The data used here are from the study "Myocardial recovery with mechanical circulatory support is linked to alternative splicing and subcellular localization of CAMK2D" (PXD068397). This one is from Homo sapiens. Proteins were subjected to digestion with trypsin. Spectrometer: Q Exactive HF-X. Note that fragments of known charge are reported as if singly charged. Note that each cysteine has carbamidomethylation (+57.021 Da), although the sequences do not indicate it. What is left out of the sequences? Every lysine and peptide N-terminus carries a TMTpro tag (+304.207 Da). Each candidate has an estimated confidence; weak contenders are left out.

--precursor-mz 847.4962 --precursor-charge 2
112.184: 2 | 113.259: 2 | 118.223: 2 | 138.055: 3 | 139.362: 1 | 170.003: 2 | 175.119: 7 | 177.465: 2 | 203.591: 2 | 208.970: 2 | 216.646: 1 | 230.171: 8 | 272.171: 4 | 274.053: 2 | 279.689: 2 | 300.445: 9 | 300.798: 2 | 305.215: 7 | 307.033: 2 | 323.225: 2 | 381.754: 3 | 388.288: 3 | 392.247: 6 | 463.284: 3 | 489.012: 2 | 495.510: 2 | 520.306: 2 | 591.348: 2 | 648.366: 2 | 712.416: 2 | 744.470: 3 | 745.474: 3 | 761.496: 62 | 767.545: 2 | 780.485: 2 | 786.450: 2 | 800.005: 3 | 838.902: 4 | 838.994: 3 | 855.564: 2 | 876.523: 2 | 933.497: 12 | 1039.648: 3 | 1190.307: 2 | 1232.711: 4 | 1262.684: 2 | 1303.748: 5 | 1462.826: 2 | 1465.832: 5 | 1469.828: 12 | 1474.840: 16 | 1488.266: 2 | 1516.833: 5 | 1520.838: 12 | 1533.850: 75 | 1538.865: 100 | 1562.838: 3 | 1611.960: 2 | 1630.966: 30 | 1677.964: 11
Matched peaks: 175.119 is y1+; 272.171 is y2+; 761.496 is y4+; 876.523 is y5+; 392.247 is b1+; 463.284 is b2+; 520.306 is b3+; 591.348 is b4+; 648.366 is b5+; 933.497 is b8+; 744.470 is y4-NH3+; 305.215 is cleaved tag
Best candidate: SAGAGGIDGKPR
Probability correct: 0.99
Modifications: only the fixed ones
Elemental formula: C60[13C]14H126N18[15N]4O22
Precursor mass error: +0.6 ppm
Intensity explained: 23%
From protein: Mitochondrial 2-oxoglutarate/malate carrier protein (SLC25A11, Q02978)
Precursor neutral mass: 1692.978 Da
Termini: one end was not made by the enzyme